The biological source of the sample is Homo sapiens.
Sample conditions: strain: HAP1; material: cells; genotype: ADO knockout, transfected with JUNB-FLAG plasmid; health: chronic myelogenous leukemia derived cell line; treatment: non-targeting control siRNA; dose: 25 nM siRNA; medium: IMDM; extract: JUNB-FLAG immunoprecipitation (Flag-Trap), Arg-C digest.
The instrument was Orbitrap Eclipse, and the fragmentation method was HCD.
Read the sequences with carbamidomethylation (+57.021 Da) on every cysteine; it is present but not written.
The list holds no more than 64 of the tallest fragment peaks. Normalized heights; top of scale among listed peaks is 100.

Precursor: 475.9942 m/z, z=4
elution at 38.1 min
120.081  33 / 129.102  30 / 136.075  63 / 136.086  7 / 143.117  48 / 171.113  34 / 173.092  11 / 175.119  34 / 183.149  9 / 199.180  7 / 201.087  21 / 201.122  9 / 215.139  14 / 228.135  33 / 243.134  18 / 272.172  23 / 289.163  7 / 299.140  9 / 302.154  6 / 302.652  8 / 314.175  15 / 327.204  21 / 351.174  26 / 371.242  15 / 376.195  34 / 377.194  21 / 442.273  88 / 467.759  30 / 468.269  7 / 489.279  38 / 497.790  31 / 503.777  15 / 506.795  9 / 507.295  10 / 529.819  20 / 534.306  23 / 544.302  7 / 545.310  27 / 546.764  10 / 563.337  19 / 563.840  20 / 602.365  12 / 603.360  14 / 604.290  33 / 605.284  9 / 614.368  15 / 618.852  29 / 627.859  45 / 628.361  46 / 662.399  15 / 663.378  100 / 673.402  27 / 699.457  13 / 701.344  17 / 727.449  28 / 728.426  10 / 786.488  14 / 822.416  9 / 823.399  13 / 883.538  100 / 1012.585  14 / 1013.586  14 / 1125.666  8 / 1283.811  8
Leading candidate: INVYYNEATGNKYVPR 0.99
Formula: C86H129N23O26 | Mass error: -0.1 ppm | Share of listed intensity explained: 17% | Bonds covered: 8 of 15 | Source protein: Tubulin beta-2B chain (TUBB2B, Q9BVA1) | Protein's organism: Homo sapiens | Neutral mass: 1899.948 Da | Stretches of unproven order: I1-N2, Y4-A8, T9-N11
Fragment assignments:
mz,ion
136.075,immonium Y
175.119,y1+
228.135,b2+
467.759,y8++
534.306,y4+
272.172,y2+
327.204,b3+
662.399,y5+
371.242,y3+
Probably mixed in: VAELEPLKEQLR, charge 3, m/z 475.61; its peaks: b2+ 171.113, y4+ 545.310, y5+ 673.402, y6+ 786.488, y7+ 883.538, y8+ 1012.585, y9+ 1125.666